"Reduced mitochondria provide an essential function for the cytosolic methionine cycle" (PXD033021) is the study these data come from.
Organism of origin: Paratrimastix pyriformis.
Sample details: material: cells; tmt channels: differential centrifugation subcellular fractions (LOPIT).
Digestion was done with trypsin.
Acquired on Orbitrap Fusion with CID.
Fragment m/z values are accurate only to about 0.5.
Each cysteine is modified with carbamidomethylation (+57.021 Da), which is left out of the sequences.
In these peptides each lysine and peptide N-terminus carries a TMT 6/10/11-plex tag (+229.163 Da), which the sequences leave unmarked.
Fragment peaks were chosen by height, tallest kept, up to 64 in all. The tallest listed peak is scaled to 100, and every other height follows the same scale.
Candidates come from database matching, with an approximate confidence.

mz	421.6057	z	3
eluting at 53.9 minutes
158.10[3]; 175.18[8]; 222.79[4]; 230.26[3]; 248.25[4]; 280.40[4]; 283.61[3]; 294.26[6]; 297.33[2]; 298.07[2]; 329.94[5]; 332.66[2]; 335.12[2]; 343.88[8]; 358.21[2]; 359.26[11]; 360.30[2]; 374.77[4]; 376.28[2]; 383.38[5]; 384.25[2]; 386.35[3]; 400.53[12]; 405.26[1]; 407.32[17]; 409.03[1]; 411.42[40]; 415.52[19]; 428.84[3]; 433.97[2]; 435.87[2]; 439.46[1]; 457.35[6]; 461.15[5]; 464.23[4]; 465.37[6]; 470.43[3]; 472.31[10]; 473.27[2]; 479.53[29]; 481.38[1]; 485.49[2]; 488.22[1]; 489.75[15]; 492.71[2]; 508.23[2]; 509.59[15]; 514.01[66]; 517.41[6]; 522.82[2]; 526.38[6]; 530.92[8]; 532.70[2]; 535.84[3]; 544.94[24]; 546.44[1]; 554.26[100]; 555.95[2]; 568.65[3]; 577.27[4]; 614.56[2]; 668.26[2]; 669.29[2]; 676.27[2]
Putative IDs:
- KVIGTMR - near certain, 99%
Chemical formula: C50[13C]8H105N13[15N]2O13S
Mass error: +0.5 ppm
Matched intensity: 19%
Backbone bonds with an ion: 5 of 6
From protein: Small nuclear ribonucleoprotein G (PAPYR_4105, A0ABQ8UKH3)
Precursor neutral mass: 1261.795 Da
Annotation:
479.53  b5++
544.94  b6++
407.32  y3+
400.53  b3++
175.18  y1+
464.23  y4+
577.27  y5+